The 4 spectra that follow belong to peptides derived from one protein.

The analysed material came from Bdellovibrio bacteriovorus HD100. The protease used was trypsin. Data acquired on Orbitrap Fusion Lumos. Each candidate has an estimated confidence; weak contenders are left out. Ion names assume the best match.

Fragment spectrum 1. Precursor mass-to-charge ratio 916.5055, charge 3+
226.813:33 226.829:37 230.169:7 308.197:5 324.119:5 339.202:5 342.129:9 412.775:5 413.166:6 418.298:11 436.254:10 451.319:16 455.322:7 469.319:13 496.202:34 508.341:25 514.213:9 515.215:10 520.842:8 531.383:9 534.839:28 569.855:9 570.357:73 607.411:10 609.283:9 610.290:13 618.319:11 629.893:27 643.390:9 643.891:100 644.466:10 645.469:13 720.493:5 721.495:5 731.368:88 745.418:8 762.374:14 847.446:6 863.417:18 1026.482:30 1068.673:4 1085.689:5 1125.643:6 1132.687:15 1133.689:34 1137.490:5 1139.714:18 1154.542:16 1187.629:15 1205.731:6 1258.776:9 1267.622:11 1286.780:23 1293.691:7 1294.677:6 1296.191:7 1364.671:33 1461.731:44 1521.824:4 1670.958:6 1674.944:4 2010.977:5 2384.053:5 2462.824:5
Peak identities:
618.32  y6
762.37  y8
863.42  y9
1026.48  y10
1154.54  y11
1267.62  y12
1364.67  y13
1461.73  y14
731.37  y14^2+
2010.98  y19
412.78  b2^2+
469.32  b3^2+
1068.67  b4
534.84  b4^2+
1139.71  b5
570.36  b5^2+
1286.78  b6
643.89  b6^2+
1258.78  a6
308.20  internal PPL
339.20  internal PLQ
436.25  internal PPLQ
Matches: {"(tmtpro)-K(tmtpro)SLMAFPPLQYTGSPSTASR": 0.99}

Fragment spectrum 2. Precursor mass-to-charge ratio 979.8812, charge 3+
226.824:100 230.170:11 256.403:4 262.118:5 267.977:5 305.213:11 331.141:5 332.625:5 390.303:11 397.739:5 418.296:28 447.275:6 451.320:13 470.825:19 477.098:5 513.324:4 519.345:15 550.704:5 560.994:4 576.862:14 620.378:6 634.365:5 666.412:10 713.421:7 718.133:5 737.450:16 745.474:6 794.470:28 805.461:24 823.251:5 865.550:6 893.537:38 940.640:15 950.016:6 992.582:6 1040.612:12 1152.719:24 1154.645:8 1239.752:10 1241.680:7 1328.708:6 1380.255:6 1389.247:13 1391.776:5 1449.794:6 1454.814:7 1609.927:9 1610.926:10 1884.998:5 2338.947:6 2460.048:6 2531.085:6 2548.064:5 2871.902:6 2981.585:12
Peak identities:
451.32  y1
940.64  y3
470.83  y3^2+
1152.72  y5
576.86  y5^2+
1239.75  y6
620.38  y6^2+
713.42  y7^2+
1609.93  y9
805.46  y9^2+
418.30  b1
519.35  b2
666.41  b3
737.45  b4
794.47  b5
893.54  b6
1040.61  b7
1154.65  b8
1241.68  b9
1328.71  b10
390.30  a1
262.12  internal FN
305.21  whole tag
1610.93  y9 isotope
Matches: {"(tmtpro)-ITFAGVFNSSPSWSPDGK(tmtpro)K(tmtpro)": 0.99}

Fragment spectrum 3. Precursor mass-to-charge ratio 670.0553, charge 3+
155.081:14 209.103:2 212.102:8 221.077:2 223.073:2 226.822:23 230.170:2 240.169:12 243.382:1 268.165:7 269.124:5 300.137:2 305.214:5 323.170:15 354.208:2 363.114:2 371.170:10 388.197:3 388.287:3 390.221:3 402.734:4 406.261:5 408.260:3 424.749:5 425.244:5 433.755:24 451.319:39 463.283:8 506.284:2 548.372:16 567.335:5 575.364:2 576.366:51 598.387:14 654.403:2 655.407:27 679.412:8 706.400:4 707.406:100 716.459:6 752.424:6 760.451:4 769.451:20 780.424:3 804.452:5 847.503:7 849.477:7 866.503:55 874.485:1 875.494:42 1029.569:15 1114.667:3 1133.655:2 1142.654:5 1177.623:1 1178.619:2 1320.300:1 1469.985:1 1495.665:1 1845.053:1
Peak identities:
451.32  y1
598.39  y2
655.41  y3
769.45  y4
866.50  y5
433.76  y5^2+
1133.66  y8
567.34  y8^2+
406.26  b1
463.28  b2
576.37  b3
707.41  b4
804.45  b5
875.49  b6
1029.57  b8
1142.65  b9
752.42  y4-NH3
849.48  y5-NH3
425.24  y5-NH3^2+
548.37  a3
679.41  a4
847.50  a6
155.08  internal PG
212.10  internal PN
268.17  internal PGL
269.12  internal PNG
300.14  internal MPA
323.17  internal PAPG
305.21  whole tag
Matches: {"(tmtpro)-TGLMPAPGLPNGFK(tmtpro)": 0.99}

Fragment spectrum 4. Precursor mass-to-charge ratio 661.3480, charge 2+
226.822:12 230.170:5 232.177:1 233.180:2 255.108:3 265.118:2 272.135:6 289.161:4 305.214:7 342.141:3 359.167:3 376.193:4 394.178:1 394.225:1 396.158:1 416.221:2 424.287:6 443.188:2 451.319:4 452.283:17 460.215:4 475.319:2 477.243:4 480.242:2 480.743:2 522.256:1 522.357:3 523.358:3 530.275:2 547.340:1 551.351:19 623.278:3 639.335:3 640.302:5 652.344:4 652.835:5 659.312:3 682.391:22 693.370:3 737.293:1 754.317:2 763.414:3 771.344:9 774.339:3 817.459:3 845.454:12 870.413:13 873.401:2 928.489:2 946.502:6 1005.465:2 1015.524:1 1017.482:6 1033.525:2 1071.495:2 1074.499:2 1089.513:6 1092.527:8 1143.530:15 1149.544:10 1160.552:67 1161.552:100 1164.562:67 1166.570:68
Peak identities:
289.16  y2
376.19  y3
477.24  y4
640.30  y5
771.34  y6
870.41  y7
452.28  b1
551.35  b2
682.39  b3
845.45  b4
946.50  b5
1033.53  b6
272.14  y2-NH3
359.17  y3-NH3
460.22  y4-NH3
623.28  y5-NH3
754.32  y6-NH3
928.49  b5-H2O
1015.52  b6-H2O
424.29  a1
523.36  a2
817.46  a4
652.34  prec-H2O^2+
652.84  prec-NH3^2+
394.18  internal VMY
396.16  internal MYT
305.21  whole tag
Matches: {"(tmtpro)-FVMYTSNR": 0.99}

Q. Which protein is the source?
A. Tol-Pal system protein TolB (tolB, Q6MRB2).

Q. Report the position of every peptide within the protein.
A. KSLMAFPPLQYTGSPSTASR (38-57), TGLMPAPGLPNGFK (94-107), ITFAGVFNSSPSWSPDGKK (350-368), FVMYTSNR (418-425).

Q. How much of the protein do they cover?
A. Sequence coverage is 13% (61 of 461 residues).